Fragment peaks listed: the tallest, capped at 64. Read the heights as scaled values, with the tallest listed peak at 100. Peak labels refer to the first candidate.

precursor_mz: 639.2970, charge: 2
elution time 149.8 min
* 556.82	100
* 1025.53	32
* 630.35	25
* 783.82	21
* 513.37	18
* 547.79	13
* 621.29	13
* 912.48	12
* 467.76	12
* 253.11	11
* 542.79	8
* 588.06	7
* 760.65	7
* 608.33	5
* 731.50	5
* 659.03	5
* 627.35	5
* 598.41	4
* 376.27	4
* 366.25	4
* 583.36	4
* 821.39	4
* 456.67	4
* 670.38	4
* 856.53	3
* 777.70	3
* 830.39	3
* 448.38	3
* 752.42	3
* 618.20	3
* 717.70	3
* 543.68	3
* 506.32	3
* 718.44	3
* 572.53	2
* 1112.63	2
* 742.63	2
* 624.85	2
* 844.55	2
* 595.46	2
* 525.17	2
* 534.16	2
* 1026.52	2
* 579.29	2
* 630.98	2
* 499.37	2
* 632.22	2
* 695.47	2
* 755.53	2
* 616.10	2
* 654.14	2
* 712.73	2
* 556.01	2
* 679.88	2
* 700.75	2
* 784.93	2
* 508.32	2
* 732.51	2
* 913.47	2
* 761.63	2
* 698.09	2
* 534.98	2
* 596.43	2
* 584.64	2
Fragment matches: y2 = 253.11, y3 = 366.25, y5 = 583.36, y6 = 670.38, y7 = 830.39, b2 = 448.38, b3 = 608.33, b4 = 695.47, b5 = 752.42, b6 = 912.48, b7 = 1025.53, b8 = 1112.63, y4-H2O = 508.32, precursor-H2O(2+) = 630.35, b6+i = 913.47, b7+i = 1026.52
Shortlist:
- [TMT6plex]-AFC[Carbamidomethyl]SGC[Carbamidomethyl]LSF (secure)
Modified residues: a TMT 6/10/11-plex tag on the N-terminus, carbamidomethylation on C3 and carbamidomethylation on C6
Formula: C53[13C]4H85N12[15N]O16S2
Mass error: +0.9 ppm
Explained intensity: 28%
Bond coverage: 7 of 8
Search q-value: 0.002
From protein: Abscission/NoCut checkpoint regulator (ZFYVE19, Q96K21)
Species: Homo sapiens
Peptide ends: one end was not made by the enzyme
Residues whose order the peaks leave open: A1-F2

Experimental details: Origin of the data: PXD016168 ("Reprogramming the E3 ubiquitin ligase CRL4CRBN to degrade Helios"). The sample is from Homo sapiens. Digestion: trypsin. Instrument: Orbitrap Fusion Lumos, CID. Low-resolution MS/MS; allow 0.5 m/z on fragment masses.